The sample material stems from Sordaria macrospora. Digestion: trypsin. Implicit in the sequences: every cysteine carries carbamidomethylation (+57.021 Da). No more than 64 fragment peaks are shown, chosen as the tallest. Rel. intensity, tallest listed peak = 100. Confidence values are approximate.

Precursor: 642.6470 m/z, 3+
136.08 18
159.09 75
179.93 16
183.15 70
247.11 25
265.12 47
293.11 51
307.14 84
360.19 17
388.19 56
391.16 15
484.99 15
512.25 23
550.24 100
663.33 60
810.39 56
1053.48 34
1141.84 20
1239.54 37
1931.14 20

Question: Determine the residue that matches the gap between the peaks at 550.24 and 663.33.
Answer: The gap equals 113.09 and corresponds to leucine or isoleucine (L/I), which has a residue mass of 113.08.

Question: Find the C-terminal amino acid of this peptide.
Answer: K (lysine).

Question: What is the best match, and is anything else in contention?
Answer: {"EYLAPIWDQFLGWCK": "confident, 99%"}

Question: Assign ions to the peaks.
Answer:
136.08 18 imm Y
159.09 75 imm W
179.93 16 unknown
183.15 70 unknown
247.11 25 unknown
265.12 47 a_2
293.11 51 b_2
307.14 84 y_2
360.19 17 unknown
388.19 56 b_3-H2O
391.16 15 DQF internal
484.99 15 unknown
512.25 23 PIWD internal
550.24 100 y_4
663.33 60 y_5
810.39 56 y_6
1053.48 34 y_8
1141.84 20 unknown
1239.54 37 unknown
1931.14 20 unknown

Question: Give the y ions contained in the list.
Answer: y2, y4, y5, y6 and y8.

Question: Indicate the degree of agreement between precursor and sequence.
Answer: Expected m/z 642.6467; deviation +0.5 ppm.